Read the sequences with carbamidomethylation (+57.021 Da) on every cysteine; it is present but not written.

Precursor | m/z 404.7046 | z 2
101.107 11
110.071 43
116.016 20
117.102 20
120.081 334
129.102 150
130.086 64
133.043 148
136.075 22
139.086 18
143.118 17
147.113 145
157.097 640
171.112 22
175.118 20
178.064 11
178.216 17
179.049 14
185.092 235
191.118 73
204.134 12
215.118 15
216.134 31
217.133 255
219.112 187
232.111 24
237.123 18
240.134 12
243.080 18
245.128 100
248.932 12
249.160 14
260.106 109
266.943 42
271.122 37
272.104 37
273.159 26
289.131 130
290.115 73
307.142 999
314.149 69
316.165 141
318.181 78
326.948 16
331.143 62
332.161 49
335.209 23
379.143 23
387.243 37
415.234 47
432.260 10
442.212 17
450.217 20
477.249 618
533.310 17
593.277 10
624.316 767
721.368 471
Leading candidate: SPFAVCK, confident
Share of listed intensity explained: 91% | Cleavages seen: 5 of 6 | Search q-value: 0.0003 | Measured neutral mass: 807.395 Da
What each peak is: imm K 101.107, imm F 120.081, y1-H2O 129.102, y1-NH3 130.086, imm C(cam) 133.043, internal-AV-CO 143.118, y1 147.113, a2 157.097, internal-AV 171.112, b2 185.092, internal-FA-CO 191.118, internal-PF-CO 217.133, internal-FA 219.112, internal-VC-CO 232.111, internal-PF 245.128, internal-VC 260.106, y2-H2O 289.131, y2-NH3 290.115, y2 307.142, b3-H2O 314.149, internal-PFA 316.165, internal-FAV 318.181, internal-AVC 331.143, b3 332.161, internal-PFAV 415.234, y4 477.249, y5 624.316, y6 721.368

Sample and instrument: The peptides come from proteins digested with trypsin. The experiment used Orbitrap Fusion Lumos as its mass spectrometer.